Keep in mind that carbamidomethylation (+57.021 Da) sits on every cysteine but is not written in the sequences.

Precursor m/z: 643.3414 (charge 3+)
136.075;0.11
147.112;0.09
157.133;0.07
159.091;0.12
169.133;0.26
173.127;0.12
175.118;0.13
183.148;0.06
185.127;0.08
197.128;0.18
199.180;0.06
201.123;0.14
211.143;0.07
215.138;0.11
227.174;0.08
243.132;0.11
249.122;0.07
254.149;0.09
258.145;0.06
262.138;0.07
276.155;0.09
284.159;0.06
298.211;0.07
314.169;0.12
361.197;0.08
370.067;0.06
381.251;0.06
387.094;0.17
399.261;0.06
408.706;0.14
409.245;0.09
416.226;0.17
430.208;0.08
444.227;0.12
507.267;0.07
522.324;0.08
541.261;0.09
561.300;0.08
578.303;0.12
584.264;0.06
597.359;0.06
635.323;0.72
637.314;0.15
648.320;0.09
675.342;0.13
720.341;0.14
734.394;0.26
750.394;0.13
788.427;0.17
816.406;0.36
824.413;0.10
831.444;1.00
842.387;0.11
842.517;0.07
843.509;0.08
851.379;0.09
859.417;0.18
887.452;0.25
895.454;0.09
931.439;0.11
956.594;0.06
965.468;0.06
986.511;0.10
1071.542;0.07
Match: unknown

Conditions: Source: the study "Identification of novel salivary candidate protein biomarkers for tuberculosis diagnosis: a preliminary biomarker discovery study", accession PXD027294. The sample under study is from Homo sapiens. Recorded for this sample: material: saliva. Protein cleavage by trypsin. Acquisition details: instrument Q Exactive, fragmentation HCD.